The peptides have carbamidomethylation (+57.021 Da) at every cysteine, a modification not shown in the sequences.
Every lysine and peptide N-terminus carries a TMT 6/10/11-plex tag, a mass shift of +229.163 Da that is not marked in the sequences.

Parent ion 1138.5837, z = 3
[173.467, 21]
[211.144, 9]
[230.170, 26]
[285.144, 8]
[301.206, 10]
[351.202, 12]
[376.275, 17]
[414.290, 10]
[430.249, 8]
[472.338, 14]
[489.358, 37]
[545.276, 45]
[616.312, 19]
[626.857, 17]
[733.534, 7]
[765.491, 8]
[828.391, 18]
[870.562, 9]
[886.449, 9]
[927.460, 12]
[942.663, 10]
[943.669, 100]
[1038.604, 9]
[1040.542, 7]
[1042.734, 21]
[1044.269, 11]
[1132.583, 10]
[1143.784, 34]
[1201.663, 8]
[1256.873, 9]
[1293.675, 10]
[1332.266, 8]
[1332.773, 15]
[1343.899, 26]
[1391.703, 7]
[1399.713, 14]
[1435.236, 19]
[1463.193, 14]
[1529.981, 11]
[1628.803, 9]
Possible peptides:
1. AEDAPDVLNLVFESSETDRISEYDLK 0.90
Calculated mass: 3412.7292 Da
Intensity explained: 44%
Backbone bonds with an ion: 11 of 25
Protein match: Proliferating cell nuclear antigen (CTHT_0061010, G0SF70)
Location: 92-117
Interpreted peaks: 376.28 y1+, 489.36 y2+, 626.86 y8++, 886.45 y13++, 1293.68 y20++, 1399.71 y22++, 1435.24 y23++, 301.21 b1+, 430.25 b2+, 545.28 b3+, 616.31 b4+, 828.39 b6+, 927.46 b7+, 1040.54 b8+, 1463.19 b24++, 1132.58 precursor-H2O+++, 230.17 whole tag

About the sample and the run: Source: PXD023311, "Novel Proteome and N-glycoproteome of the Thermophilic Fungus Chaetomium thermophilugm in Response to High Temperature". Taxonomy: Thermochaetoides thermophila. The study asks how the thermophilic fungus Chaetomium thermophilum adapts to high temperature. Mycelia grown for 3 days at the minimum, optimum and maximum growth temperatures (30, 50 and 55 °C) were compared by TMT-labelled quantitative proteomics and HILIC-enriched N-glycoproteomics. Peptides were generated by digestion with trypsin. Fragmentation: HCD; instrument: Q Exactive Plus.